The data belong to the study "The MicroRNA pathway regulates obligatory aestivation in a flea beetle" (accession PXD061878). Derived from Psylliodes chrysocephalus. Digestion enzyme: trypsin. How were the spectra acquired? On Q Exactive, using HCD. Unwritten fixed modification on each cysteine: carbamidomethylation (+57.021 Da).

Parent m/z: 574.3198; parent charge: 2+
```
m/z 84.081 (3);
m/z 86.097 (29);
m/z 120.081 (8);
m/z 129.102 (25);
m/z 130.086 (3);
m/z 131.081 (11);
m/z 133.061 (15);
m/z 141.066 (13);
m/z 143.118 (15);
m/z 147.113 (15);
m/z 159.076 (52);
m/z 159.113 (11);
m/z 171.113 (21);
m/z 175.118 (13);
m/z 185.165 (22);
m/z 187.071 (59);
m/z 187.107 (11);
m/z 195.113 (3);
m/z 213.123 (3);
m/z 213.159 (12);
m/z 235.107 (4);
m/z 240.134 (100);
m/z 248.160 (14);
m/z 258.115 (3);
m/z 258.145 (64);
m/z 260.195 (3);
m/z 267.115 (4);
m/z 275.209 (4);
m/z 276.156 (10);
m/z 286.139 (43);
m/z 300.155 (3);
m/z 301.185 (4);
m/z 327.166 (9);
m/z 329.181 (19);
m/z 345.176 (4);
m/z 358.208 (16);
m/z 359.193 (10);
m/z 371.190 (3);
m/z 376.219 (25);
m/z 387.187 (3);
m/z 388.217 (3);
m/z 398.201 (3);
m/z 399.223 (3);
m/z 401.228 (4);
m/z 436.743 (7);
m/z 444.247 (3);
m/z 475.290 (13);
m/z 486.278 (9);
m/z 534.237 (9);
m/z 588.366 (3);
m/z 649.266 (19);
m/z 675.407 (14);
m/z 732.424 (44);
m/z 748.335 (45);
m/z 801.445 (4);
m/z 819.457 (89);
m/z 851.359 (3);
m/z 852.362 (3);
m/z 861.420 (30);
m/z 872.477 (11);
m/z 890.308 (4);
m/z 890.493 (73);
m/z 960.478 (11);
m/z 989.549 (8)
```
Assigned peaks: {"y1 +K": 147.11, "y2 +T": 248.16, "y3 +Q": 376.22, "y4 +V": 475.29, "y5 +L": 588.37, "y6 +S": 675.41, "y7 +G": 732.42, "y8 +S": 819.46, "y9 +A": 890.49, "b2 +AS": 159.08, "b3 +V": 258.15, "b4 +A": 329.18, "y1-H2O": 129.10, "y1-NH3": 130.09, "y3-H2O": 358.21, "y3-NH3": 359.19, "y8-H2O": 801.45, "y8-H2O++": 401.23, "y9-H2O": 872.48, "y9-H2O++": 436.74, "y10-H2O++": 486.28, "b2-H2O": 141.07, "b3-H2O": 240.13, "b5-H2O": 398.20, "a2": 131.08, "a4": 301.19, "VA-CO internal": 143.12, "SV-CO internal": 159.11, "VA internal": 171.11, "LV-CO internal": 185.17, "SV internal": 187.11, "LV internal": 213.16, "SVAS internal": 345.18, "immonium K-NH3": 84.08, "immonium L/I": 86.10}
Match: ASVASGSLVQTK
Probability correct: 99%
Mods: none | Monoisotopic mass: 1146.6245 Da | Cleavages seen: 10 of 11 | Observed mass: 1146.625 Da | Order not shown by the fragments: A1-S2